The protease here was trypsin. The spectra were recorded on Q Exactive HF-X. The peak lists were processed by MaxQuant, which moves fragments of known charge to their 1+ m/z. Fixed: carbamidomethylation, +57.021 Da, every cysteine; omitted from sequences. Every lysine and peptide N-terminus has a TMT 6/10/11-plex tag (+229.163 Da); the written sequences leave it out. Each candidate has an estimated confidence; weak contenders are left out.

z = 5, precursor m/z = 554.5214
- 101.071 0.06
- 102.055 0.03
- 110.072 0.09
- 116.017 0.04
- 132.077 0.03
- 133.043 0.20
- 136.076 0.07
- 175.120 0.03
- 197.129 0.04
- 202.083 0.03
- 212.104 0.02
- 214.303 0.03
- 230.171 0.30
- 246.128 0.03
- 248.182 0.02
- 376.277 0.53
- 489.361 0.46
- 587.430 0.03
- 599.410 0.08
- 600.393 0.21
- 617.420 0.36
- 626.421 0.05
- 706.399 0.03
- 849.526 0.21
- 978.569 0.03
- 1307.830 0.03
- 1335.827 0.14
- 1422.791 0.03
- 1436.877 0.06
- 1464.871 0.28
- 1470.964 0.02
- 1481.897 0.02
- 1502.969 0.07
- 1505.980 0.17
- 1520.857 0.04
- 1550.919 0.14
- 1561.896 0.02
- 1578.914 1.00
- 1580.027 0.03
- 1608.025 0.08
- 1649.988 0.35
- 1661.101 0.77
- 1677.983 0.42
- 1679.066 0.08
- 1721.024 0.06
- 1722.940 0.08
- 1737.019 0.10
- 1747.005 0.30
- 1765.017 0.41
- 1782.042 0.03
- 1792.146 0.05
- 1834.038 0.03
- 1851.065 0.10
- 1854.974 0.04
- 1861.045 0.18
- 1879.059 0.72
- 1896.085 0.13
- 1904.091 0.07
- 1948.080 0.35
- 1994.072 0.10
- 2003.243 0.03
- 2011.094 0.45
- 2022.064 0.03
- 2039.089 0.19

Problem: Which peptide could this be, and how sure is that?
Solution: KFDEKENVSNCIQLK (almost certain)

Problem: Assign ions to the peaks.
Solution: 376.28 = y1 | 489.36 = y2 | 617.42 = y3 | 587.43 = b1 | 849.53 = b3 | 978.57 = b4 | 1335.83 = b5 | 1464.87 = b6 | 1578.91 = b7 | 1677.98 = b8 | 1765.02 = b9 | 1879.06 = b10 | 2039.09 = b11 | 599.41 = y3-H2O | 600.39 = y3-NH3 | 1561.90 = b7-NH3 | 1747.01 = b9-H2O | 1861.05 = b10-H2O | 2022.06 = b11-NH3 | 1307.83 = a5 | 1436.88 = a6 | 1550.92 = a7 | 1649.99 = a8 | 1737.02 = a9 | 1851.07 = a10 | 2011.09 = a11 | 202.08 = int SN | 101.07 = imm(Q) | 102.06 = imm(E) | 133.04 = imm(C(cam)) | 230.17 = intact tag

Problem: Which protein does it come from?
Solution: Malignant T-cell-amplified sequence 1 (MCTS1, Q9ULC4), residues 4 to 18.

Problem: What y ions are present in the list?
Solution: y1, y2 and y3.

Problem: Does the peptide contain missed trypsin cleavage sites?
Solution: 2 (after K1 and K5).